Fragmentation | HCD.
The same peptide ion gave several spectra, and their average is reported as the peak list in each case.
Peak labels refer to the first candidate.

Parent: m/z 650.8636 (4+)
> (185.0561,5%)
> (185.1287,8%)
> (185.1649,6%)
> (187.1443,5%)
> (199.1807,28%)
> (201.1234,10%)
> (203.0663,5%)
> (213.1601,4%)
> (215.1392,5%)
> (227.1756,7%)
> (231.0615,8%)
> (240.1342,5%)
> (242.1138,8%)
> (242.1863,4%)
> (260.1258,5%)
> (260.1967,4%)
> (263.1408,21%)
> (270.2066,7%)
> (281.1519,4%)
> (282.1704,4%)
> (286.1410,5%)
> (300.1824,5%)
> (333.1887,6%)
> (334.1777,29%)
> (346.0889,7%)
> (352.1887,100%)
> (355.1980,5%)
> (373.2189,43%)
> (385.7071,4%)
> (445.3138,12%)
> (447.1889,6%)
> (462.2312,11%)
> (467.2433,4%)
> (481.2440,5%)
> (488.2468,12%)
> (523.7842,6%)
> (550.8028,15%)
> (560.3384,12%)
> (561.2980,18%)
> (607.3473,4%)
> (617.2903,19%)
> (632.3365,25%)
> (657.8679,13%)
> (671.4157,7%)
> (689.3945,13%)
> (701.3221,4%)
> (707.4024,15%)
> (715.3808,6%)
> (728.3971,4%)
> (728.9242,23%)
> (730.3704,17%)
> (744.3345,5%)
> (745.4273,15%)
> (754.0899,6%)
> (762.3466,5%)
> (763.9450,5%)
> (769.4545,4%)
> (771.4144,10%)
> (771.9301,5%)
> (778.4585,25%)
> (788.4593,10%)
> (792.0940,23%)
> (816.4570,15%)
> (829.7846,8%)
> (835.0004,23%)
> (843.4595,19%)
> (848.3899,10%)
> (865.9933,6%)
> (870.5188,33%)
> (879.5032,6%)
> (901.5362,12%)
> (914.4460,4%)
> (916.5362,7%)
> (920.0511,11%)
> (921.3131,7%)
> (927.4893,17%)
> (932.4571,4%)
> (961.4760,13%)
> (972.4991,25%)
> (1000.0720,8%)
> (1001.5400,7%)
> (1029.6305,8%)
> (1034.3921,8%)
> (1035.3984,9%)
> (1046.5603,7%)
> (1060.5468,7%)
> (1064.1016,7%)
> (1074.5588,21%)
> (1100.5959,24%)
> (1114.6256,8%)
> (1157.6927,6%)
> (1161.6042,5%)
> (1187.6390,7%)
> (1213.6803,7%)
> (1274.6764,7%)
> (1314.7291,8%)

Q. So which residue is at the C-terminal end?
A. The residue is lysine (K).

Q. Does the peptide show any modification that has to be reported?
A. Yes. Mods: carbamidomethylation on C8 and deamidation on N21.

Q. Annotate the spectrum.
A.
| m/z | ion |
|---|---|
| 260.1967 | y2 +LK |
| 445.3138 | y4 +GK |
| 560.3384 | y5 +N[+0.9840] |
| 689.3945 | y6 +E |
| 788.4593 | y7 +V |
| 901.5362 | y8 +L |
| 1029.6305 | y9 +K |
| 1157.6927 | y10 +Q |
| 671.4157 | y12++ +AL |
| 728.9242 | y13++ +D |
| 778.4585 | y14++ +V |
| 835.0004 | y15++ +L |
| 870.5188 | y16++ +A |
| 920.0511 | y17++ +V |
| 1000.0720 | y18++ +C[+57.0215] |
| 1064.1016 | y20++ +GA |
| 1114.6256 | y21++ +T |
| 260.1258 | b3 +TAS |
| 762.3466 | b8 |
| 932.4571 | b10 +VA |
| 242.1863 | y2-H2O |
| 771.4144 | y7-NH3 |
| 769.4545 | y14-H2O++ |
| 242.1138 | b3-H2O |
| 355.1980 | b4-H2O |
| 744.3345 | b8-H2O |
| 914.4460 | b10-H2O |
| 286.1410 | internal VDA |

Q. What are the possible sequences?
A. TASITGAC[+57.0215]VALVDALQKLVEN[+0.9840]GKLK
Reliability: near certain
Probably mixed in: LIDGRESVGFLVTIKELLEDPTR, charge 4, m/z 650.86; its peaks: b2 227.1756, y3 373.2189, y4 488.2468, y5 617.2903, y6 730.3704, y7 843.4595, b9 927.4893, y8 972.4991, b10 1074.5588, y9 1100.5959, b11 1187.6390, y10 1213.6803, y11 1314.7291